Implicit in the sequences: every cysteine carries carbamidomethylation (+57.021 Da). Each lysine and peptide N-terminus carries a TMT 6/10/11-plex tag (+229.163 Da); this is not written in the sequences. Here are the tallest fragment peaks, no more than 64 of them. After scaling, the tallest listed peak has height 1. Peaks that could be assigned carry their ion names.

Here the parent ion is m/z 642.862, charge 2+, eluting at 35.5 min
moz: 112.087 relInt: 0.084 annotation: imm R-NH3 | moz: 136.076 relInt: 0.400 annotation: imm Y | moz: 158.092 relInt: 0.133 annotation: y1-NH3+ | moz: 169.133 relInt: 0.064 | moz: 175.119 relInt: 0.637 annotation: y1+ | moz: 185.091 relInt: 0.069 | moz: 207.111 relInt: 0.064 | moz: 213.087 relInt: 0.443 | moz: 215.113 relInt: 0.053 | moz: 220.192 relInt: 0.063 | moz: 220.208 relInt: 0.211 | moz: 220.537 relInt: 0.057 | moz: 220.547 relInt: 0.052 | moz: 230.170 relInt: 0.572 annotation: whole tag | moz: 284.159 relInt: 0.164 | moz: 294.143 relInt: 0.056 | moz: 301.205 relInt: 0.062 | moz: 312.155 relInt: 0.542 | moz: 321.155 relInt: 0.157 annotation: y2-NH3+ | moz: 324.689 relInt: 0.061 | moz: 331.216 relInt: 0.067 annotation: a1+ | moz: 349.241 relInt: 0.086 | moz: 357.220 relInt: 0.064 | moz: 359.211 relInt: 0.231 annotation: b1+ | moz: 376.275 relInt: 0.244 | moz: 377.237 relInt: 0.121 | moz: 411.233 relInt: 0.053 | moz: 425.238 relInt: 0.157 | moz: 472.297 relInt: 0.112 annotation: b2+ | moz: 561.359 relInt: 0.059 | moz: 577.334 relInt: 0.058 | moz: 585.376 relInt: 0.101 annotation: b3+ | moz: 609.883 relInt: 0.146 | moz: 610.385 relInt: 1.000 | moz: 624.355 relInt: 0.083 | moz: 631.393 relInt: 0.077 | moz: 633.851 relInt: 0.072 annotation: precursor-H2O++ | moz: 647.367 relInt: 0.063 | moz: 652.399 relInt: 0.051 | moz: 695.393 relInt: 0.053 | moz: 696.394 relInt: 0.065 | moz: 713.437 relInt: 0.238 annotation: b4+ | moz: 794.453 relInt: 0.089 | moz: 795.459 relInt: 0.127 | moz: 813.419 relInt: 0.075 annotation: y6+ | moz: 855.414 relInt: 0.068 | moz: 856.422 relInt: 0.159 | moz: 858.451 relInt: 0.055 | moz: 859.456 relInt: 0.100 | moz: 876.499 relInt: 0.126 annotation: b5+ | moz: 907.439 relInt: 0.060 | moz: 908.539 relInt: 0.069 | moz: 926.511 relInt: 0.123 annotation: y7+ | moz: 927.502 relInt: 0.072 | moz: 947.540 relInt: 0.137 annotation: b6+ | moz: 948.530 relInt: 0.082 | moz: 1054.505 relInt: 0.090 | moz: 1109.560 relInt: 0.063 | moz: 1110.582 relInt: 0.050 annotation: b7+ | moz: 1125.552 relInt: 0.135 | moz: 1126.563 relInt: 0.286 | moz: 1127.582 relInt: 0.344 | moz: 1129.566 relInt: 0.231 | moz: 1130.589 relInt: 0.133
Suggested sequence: ELLQYAYR
Reliability: 99%
Could also be: none found
Modified residues: only the fixed ones; Molecular formula: C57[13C]4H94N13[15N]O16; Calculated mass: 1283.7077 Da; Bond coverage: 7 of 7; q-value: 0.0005; Residues whose order the peaks leave open: none

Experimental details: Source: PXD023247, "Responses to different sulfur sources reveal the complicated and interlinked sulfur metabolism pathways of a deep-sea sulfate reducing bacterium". Sample species: Oceanidesulfovibrio marinus. Sample conditions: run type: fraction series; strain: CS1; material: cells. Digestion was done with trypsin. MS2 spectra: HCD, acquired on Q Exactive Plus.